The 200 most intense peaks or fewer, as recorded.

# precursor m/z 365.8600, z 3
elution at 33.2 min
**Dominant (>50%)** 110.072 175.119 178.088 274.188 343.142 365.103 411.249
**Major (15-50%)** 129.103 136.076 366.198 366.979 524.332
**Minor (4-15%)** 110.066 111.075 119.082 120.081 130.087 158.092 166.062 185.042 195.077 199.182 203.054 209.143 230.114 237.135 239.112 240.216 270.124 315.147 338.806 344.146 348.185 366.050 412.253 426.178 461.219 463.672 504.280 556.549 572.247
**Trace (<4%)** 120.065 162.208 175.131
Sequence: (+42.01)-YHTQIHVR (highly likely, 90%)
Modifications: acetylation on the N-terminus; Calculated monoisotopic mass: 1094.5621 Da; Precursor mass error: -3.6 ppm; Share of listed intensity explained: 66%; Backbone bonds with an ion: 5 of 7; Protein's organism: Homo sapiens; Neutral mass: 1094.558 Da; Order not fixed by the main ion series: Y1-H2, T3-Q4
Marked peaks: H immonium at 110.07 | y3 at 411.25 | y2 at 274.19 | b2 at 343.14 | a1 at 178.09 | y1 at 175.12 | y4 at 524.33 | Y immonium at 136.08 | a2 at 315.15 | internal TQ at 230.11 | y3 iso1 at 412.25 | y1-NH3 at 158.09 | internal HV at 237.14 | b2 iso1 at 344.15 | b4 at 572.25 | b3-H2O at 426.18 | H immonium iso1 at 111.08 | internal HV-CO at 209.14

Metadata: Species of origin: Homo sapiens. Proteins were cut into peptides with trypsin. The experiment used HCD for fragmentation.